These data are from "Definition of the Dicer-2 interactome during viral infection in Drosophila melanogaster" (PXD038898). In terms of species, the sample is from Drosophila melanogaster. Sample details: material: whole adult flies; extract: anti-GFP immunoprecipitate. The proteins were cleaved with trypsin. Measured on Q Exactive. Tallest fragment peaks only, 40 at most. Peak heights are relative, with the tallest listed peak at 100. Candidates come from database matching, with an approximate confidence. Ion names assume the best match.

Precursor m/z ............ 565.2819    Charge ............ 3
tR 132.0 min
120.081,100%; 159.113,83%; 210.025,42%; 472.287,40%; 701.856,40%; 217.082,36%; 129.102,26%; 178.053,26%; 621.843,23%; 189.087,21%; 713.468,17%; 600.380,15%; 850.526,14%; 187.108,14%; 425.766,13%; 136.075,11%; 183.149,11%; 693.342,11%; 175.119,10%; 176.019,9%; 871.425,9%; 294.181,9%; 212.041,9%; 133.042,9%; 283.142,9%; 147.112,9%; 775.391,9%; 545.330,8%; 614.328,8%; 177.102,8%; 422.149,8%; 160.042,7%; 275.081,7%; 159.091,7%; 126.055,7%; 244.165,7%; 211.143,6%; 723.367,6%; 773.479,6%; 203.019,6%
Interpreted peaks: immonium F at 120.08 | immonium C(cam) at 133.04 | y1 at 175.12 | internal PI-CO at 183.15 | internal PI at 211.14 | internal C(+57.02)N at 275.08 | internal FC(+57.02)N at 422.15 | y7^2 at 425.77 | y4 at 472.29 | y5 at 600.38 | y10^2 at 621.84 | y11-NH3^2 at 693.34 | y11^2 at 701.86 | y6 at 713.47 | y12^2 at 775.39 | y7 at 850.53
Top hit: SGFC(+57.02)NFMHLKPISR
Conf.: very high, 99%
Other contenders: none in contention
Mods: carbamidomethylation on C4
Formula: C75H116N22O19S2
Calculated monoisotopic mass: 1692.8229 Da
Error: +0.6 ppm
Cleavages seen: 8 of 13
Observed mass: 1692.824 Da
Residues the ladder does not order: S1-G2, N5-M7, P11-S13